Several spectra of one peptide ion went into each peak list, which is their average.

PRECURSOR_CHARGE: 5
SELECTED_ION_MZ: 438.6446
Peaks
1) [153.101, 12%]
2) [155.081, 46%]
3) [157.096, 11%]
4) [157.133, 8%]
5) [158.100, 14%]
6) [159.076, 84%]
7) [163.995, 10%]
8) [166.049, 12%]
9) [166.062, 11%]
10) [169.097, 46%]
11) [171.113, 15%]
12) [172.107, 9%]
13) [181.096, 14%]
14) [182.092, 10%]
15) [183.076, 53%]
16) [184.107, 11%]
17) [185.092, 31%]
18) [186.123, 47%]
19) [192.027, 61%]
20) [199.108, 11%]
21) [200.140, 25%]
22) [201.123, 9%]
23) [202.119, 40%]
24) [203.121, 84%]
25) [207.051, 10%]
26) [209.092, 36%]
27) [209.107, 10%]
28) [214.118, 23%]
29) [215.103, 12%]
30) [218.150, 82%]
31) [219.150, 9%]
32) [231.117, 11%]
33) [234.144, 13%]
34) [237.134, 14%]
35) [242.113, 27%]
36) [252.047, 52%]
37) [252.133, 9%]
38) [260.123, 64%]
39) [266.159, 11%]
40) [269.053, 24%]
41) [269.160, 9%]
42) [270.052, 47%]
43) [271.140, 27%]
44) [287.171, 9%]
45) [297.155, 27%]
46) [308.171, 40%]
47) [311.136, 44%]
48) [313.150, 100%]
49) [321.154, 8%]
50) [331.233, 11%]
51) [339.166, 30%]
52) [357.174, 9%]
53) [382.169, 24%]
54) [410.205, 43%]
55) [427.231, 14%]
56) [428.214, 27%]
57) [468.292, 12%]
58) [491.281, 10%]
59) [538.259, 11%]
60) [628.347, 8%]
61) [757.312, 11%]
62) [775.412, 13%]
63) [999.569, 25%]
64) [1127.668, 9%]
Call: SATPAQAQAVHKFIRDHIAK
Match confidence: 0.90
Mods: none; Molecular formula: C97H157N31O27; Calculated mass: 2188.1865 Da; Source protein: Triosephosphate isomerase (tpiA, P0A858); Protein positions: 177-196
Matched peaks:
ion	m/z
b2	159.08
y2-H2O	200.14
y2-NH3	201.12
y2	218.15
y2 M+1	219.15
b3-H2O	242.11
b3	260.12
AQA internal	271.14
PAQ internal	297.16
AVH internal	308.17
y3	331.23
b4-H2O	339.17
b4	357.17
b5-H2O	410.21
b5	428.21
y4	468.29
y8-H2O++	491.28
b6-H2O	538.26
y8	999.57
y9	1127.67

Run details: The biological source of the sample is Escherichia coli. Dissociation method: HCD.